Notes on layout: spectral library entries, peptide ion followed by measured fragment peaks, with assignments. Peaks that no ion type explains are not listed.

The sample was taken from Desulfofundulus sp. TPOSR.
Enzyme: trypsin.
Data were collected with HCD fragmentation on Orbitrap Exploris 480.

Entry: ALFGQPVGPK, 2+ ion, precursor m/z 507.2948
101.071 10 imm. Q
120.081 58 imm. F
129.103 13 y1-H2O
147.114 4 y1
157.134 70 a2
185.129 31 b2
205.100 5 int. FG
244.167 4 y2
301.189 18 y3
333.158 7 int. FGQ
415.237 9 y8 2+
497.311 55 y5
608.341 8 y6-NH3
625.370 6 y6
682.392 71 y7
829.461 100 y8
Reliability: 99%

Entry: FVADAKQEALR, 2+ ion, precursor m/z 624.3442
120.081 35 imm. F
175.120 11 y1
187.073 2 int. AD
200.141 4 int. AK
219.150 76 a2
247.146 38 b2
258.110 2 int. QE
286.143 3 int. VAD
288.207 2 y2
318.183 6 b3
357.178 1 int. VADA
359.242 8 y3
372.724 5 y6 2+
408.243 20 y7 2+
433.211 8 b4
457.244 2 y8-NH3 2+
465.757 13 y8 2+
476.254 3 a5
488.287 9 y4
492.272 3 y9-H2O 2+
492.763 3 y9-NH3 2+
501.275 63 y9 2+
504.251 3 b5
550.809 23 y10 2+
598.331 2 y5-H2O
599.319 2 y5-NH3
615.340 4 p-H2O 2+
615.838 6 p-H2O 2+ iso1
616.344 32 y5
744.441 23 y6
760.403 3 b7
815.477 32 y7
889.454 3 b8
913.478 3 y8-NH3
930.507 33 y8
983.534 4 y9-H2O
984.525 5 y9-NH3
1001.543 100 y9
1100.616 4 y10
Reliability: 99%

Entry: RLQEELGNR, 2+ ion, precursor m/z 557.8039
101.071 11 imm. Q
112.088 8 imm. R-NH3
157.109 5 y1-H2O
158.093 5 y1-NH3
175.120 21 y1
329.157 4 y3-NH3
459.270 14 y4
527.296 10 b4
548.804 14 p-H2O 2+
549.291 100 p-NH3 2+
588.309 6 y5
628.344 4 a5
656.342 20 b5
769.410 11 b6
826.444 10 b7
845.420 6 y7
912.499 4 a8
940.499 12 b8
941.487 10 y8-NH3
958.502 16 y8
Reliability: 99%

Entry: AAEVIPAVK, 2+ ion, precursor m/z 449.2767
102.056 11 imm. E
115.087 51 a2
129.103 7 y1-H2O
130.087 3 y1-NH3
141.103 7 int. PA-CO
143.082 45 b2
147.114 7 y1
169.098 16 int. PA
171.115 14 int. AV
173.093 8 int. AE-CO
201.089 12 int. AE
201.125 5 int. EV-CO
207.641 2 y4 2+
211.109 2 int. EV-H2O
229.120 6 int. EV
244.132 3 a3
246.182 8 y2
264.183 2 y5 2+
268.167 13 int. PAV
272.126 16 b3
300.157 6 int. AEV
317.222 4 y3
343.202 3 a4
371.194 4 b4
381.252 3 int. VIPA
414.273 100 y4
527.358 30 y5
626.427 37 y6
737.460 8 y7-H2O
755.470 37 y7
826.512 4 y8
Reliability: 99%

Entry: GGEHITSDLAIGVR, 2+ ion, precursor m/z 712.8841
110.072 18 imm. H
175.120 12 y1
251.153 8 int. HI
353.158 16 a4
381.153 43 b4
466.244 24 a5
494.239 28 b5
582.338 6 y11-H2O 2+
591.337 29 y11 2+
595.287 8 b6
628.417 10 y6
704.365 23 p-NH3 2+
830.474 19 y8
931.524 100 y9
981.464 5 b10
1044.612 46 y10
Reliability: 99%